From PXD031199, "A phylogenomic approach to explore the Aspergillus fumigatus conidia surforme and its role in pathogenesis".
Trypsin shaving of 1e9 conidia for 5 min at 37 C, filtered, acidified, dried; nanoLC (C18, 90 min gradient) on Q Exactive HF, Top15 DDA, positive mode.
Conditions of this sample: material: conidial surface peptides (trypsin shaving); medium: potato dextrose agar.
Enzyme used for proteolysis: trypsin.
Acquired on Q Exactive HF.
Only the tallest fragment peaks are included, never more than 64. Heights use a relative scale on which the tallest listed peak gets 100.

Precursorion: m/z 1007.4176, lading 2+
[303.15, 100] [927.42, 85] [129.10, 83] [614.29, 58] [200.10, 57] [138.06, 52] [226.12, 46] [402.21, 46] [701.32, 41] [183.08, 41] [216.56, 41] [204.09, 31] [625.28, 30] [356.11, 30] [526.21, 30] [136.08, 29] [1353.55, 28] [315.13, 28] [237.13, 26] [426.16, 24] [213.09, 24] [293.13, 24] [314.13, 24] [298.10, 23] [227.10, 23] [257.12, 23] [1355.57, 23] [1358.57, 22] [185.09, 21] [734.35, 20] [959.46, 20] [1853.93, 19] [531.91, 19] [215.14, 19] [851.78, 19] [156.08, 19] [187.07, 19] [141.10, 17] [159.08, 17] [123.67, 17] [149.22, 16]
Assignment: AQQGEEEDEAPESPDVHF (good)
Mods: none | Elemental formula: C84H120N22O36 | Matched intensity: 43% | Backbone bonds with an ion: 6 of 17 | Observed mass: 2012.821 Da | Order not shown by the fragments: A1-Q2, Q3-A10, P11-E12, P14-D15, H17-F18
Marked peaks:
y2 303.15
y3 402.21
y5 614.29
y6 701.32
y8 927.42
b2 200.10
y12-18 1353.55
b2-17 183.08
internal-PES 314.13
internal-QGE 315.13
internal-PESPD 526.21
internal-PESPDV 625.28